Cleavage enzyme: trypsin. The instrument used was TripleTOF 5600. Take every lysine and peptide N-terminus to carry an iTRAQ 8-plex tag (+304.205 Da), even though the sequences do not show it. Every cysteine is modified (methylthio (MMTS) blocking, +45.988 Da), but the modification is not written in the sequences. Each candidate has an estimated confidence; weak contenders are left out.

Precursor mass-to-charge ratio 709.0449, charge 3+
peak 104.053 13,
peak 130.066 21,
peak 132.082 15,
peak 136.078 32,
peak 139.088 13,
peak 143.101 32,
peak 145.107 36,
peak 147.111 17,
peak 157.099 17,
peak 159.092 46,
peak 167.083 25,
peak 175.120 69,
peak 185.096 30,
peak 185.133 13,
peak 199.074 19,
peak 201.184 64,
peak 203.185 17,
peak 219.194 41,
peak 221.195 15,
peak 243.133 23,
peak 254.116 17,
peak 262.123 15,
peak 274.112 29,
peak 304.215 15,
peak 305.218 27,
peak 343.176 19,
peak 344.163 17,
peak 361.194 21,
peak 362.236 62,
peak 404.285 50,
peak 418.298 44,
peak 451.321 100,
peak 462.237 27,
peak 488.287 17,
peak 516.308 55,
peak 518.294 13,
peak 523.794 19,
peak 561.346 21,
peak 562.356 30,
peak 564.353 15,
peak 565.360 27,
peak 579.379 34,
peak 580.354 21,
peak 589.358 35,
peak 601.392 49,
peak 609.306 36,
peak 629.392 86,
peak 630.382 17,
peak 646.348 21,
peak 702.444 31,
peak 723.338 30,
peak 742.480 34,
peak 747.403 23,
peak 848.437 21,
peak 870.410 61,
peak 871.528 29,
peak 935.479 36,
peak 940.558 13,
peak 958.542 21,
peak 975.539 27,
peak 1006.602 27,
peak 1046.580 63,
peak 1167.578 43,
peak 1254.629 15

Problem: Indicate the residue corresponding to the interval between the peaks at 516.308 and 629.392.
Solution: The step is 113.084; leucine or isoleucine (L/I) has residue mass 113.084 and matches it.

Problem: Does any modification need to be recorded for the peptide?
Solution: No modification to report.

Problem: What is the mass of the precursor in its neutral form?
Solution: Applying (m/z − 1.00728) × 3 yields 2124.113 Da.

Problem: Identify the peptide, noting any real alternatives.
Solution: GPGLLESPSIFNFTADR
ID confidence: confident, 99%

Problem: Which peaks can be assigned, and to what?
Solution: {"y(1)": 175.120, "y(3)-18": 343.176, "y(3)-17": 344.163, "b(1)": 362.236, "y(4)": 462.237, "b(3)": 516.308, "y(5)": 609.306, "b(4)": 629.392, "y(6)": 723.338, "b(5)": 742.480, "y(7)": 870.410, "b(6)": 871.528, "b(7)-18": 940.558, "b(7)": 958.542, "y(10)": 1167.578, "y(11)": 1254.629}

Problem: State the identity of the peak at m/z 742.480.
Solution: What appears at m/z 742.480 is b(5), namely the first 5 residues (GPGLL), charge 1+.

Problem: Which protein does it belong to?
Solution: La-related protein 4B (LARP4B, Q92615), residues 428 to 444.